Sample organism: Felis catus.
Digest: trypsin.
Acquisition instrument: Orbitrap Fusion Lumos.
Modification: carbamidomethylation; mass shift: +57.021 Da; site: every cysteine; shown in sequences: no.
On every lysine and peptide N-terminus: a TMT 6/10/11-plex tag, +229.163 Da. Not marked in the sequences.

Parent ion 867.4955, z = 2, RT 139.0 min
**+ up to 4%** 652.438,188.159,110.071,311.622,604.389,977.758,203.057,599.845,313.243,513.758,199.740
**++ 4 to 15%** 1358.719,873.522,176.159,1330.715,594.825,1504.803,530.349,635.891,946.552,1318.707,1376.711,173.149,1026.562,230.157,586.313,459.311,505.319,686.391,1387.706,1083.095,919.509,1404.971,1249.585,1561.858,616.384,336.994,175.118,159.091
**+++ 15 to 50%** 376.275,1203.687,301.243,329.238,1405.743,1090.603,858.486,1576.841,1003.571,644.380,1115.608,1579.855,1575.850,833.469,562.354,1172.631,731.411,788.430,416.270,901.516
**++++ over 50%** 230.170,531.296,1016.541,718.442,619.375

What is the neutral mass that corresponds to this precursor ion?
From (m/z − 1.00728) × 2 we get 1732.976 Da.

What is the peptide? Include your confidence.
1. VSDLSGLDVGWK, very strong, 99%

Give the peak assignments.
Imm-W: 159.091
whole tag: 230.170
a1: 301.243
b1: 329.238
y1: 376.275
b2: 416.270
b3: 531.296
y2: 562.354
a4: 616.384
y3: 619.375
b4: 644.380
y4: 718.442
b5: 731.411
b6: 788.430
y5: 833.469
prec-18(2+): 858.486
a7: 873.522
b7: 901.516
y6: 946.552
y7: 1003.571
b8: 1016.541
y8: 1090.603
b9: 1115.608
b10: 1172.631
y9: 1203.687
y10: 1318.707
a11: 1330.715
b11: 1358.719
y11: 1405.743

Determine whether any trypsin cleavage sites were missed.
Missed cleavages: none.

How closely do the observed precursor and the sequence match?
We calculate m/z 867.4955, so the error is 0.0 ppm.

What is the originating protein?
Peroxisomal bifunctional enzyme (EHHADH, A0ABI8A615), residues 604 to 615.

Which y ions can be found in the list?
y1, y2, y3, y4, y5, y6, y7, y8, y9, y10 and y11.